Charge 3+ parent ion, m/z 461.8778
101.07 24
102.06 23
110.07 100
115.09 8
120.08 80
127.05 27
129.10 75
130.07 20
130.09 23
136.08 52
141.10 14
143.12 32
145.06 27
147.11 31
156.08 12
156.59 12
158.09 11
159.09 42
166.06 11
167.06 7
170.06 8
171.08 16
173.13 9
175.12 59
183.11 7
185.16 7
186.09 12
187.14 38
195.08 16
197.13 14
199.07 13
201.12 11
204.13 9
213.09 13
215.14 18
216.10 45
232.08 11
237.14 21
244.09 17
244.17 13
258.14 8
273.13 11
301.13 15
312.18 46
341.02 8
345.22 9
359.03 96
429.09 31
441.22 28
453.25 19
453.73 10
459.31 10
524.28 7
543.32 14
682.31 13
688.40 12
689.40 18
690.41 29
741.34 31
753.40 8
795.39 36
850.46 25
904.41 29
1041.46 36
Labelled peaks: 175.12 y1, 312.18 y2, 156.59 y2++, 441.22 y3, 741.34 y6, 904.41 y7, 1041.46 y8, 244.09 b2, 158.09 y1-NH3, 145.06 a1, 216.10 a2, 301.13 internal GGW, 102.06 immonium E, 110.07 immonium H, 136.08 immonium Y, 159.09 immonium W
First choice: D(cam)AVHYGGWEHR
Probability: 0.30
Next best: (cam)-DAVHYGGWEHR (0.30)
Localization is not certain.

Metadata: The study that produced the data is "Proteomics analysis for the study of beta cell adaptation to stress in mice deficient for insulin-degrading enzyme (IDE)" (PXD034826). Source species: Mus musculus. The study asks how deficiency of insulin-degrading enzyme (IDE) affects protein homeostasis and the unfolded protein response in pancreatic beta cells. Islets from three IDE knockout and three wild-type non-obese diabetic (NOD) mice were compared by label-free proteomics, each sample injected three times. Sample details: strain: NOD; material: pancreatic islets. Protease: trypsin. Spectra from timsTOF. Processing: isotope clusters collapsed and converted to charge 1; other peaks left as measured.